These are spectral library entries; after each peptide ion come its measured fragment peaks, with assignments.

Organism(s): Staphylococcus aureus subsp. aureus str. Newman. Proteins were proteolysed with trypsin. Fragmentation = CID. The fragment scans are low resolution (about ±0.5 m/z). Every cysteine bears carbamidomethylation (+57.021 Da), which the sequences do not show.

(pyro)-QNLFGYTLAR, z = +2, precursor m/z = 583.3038
750.77 999; 574.27 562 (precursor-H2O²⁺); 782.19 466; 751.51 376; 565.36 280; 460.29 278 (y4); 680.44 197 (y6); 555.29 188;
725.78 160; 543.25 154 (b5); 701.17 146; 706.41 146 (b6); 453.96 143; 660.39 140; 743.47 132; 800.60 129;
694.18 116; 486.31 114 (b4); 653.13 105; 678.41 102 (a6); 544.19 100; 442.42 97 (y4-H2O); 219.20 95; 339.22 91 (b3);
773.59 91; 644.57 88; 759.94 87; 458.34 86 (a4); 642.53 82; 817.65 82; 506.47 81; 455.28 79;
827.61 77 (y7); 566.46 76; 623.37 72 (y5); 247.20 71; 842.50 70; 955.62 68; 661.47 66; 272.37 65;
470.59 64; 681.71 61; 656.59 60; 513.49 59; 740.84 57; 561.42 57; 571.24 57; 620.51 55;
834.69 55; 651.91 55; 902.55 55 (b8-H2O); 608.14 51; 484.42 51; 530.97 50; 774.67 49; 702.24 48;
920.60 48 (b8); 767.94 48; 568.24 48; 359.35 47 (y3); 741.62 47; 452.35 47; 973.72 46; 545.52 46
Certainty: 99%

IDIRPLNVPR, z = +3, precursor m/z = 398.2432
482.98 999 (y8²⁺); 540.53 866 (y9²⁺); 229.09 111 (b2); 426.42 80 (y7²⁺); 201.19 40 (a2); 272.17 39 (y2); 183.16 39; 531.65 36;
380.26 28; 461.47 24 (b8²⁺); 485.28 20 (y4); 389.10 18; 370.27 16; 341.06 16; 381.21 14; 354.55 14;
392.41 13; 348.35 12; 452.53 11; 411.75 11; 371.31 11; 383.43 11
Certainty: 99%

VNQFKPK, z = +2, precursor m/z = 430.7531
422.08 999 (precursor-H2O²⁺); 381.30 735 (y6²⁺); 647.41 733 (y5); 519.34 541 (y4); 244.16 351 (y2); 342.15 259 (b3); 214.13 239 (b2); 372.33 239 (y3);
413.52 225; 422.72 192 (precursor-NH3²⁺); 772.52 149; 648.48 139 (y5 M+1); 761.48 134 (y6); 489.31 130 (b4); 197.07 123 (b2-NH3); 320.92 117;
630.50 114; 343.06 110; 600.33 99 (b5-NH3); 363.87 95; 339.29 91; 226.19 83 (y2-H2O); 520.41 82 (y4 M+1); 677.42 74;
318.97 73; 617.23 70; 744.46 70 (y6-NH3); 412.36 68; 324.27 67; 341.14 65; 404.50 64; 629.51 60;
408.31 58; 248.14 56; 732.50 56; 501.42 55; 209.06 55; 614.36 55; 129.13 52 (y1-H2O); 414.69 47;
472.29 47 (b4-NH3); 315.16 46; 373.22 45 (y3 M+1); 243.25 45; 306.11 43; 169.16 41; 315.80 41; 773.43 40;
444.19 37; 461.29 35 (a4); 618.49 35; 762.40 34 (y6 M+1); 490.32 32 (b4 M+1); 147.15 32 (y1); 540.34 32; 713.53 31;
245.25 30; 276.14 30; 715.62 29; 354.45 29; 186.12 29 (a2); 415.62 28; 386.24 28; 631.57 27
Certainty: 99%